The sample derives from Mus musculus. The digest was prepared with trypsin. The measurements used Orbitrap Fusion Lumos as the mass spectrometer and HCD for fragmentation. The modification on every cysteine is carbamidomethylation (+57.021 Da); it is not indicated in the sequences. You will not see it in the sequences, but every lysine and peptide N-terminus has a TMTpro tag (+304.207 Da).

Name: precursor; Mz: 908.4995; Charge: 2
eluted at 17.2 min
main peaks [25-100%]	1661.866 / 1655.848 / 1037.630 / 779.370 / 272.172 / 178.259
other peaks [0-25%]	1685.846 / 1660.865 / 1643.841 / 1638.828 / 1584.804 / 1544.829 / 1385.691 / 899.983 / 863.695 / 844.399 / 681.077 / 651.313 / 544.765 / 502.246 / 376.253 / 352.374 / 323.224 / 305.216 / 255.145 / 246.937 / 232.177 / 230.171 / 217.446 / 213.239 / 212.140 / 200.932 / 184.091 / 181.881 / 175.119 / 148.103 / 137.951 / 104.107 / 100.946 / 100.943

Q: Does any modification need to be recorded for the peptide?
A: The answer is no.

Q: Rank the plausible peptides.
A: AKNDAGYSEPR 99%

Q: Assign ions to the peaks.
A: 175.119 y1; 272.172 y2; 651.313 y5; 779.370 y7; 376.253 b1; 1037.630 b4; 1544.829 b9; 255.145 y2-17; 899.983 p-17^2; 305.216 cleaved tag